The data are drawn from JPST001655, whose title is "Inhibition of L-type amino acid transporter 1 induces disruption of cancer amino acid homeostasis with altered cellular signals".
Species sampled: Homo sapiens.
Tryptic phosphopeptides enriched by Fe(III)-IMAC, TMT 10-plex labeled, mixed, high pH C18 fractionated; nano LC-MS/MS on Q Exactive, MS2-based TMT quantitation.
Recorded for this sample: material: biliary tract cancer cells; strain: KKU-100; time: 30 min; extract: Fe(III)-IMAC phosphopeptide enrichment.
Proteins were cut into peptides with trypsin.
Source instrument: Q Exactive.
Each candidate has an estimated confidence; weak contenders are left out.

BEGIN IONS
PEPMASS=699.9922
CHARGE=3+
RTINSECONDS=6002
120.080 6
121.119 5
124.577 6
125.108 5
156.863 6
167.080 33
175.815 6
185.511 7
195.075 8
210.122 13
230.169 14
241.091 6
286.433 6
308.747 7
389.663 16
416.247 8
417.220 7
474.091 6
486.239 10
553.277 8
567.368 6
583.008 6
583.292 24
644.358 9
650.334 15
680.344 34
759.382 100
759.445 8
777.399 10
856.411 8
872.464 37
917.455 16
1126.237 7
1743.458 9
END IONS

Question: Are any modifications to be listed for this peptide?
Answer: Yes, it carries a TMT 6/10/11-plex tag on the N-terminus, phosphorylation on S8 and phosphorylation on S12.

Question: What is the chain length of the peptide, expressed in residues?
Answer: A total of 17 residues.

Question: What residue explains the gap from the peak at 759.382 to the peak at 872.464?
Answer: Observed difference: 113.082. Matching residue: leucine or isoleucine (L/I). Residue mass: 113.084.

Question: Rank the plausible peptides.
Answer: {"[+229.1629]-WLDDLLAS[+79.9663]PPPS[+79.9663]GGGAR": "99%"}

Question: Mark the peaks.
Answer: 759.382 b4+, 872.464 b5+, 680.344 y8-H3PO4+, 583.292 y7-H3PO4+, 389.663 y8++, 230.169 tag ion, 777.399 y9-H3PO4+, 486.239 y6-H3PO4+, 644.358 b3+, 416.247 b1+, 417.220 y5+

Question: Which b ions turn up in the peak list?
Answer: b1, b3, b4 and b5.

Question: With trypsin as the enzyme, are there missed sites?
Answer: No missed sites.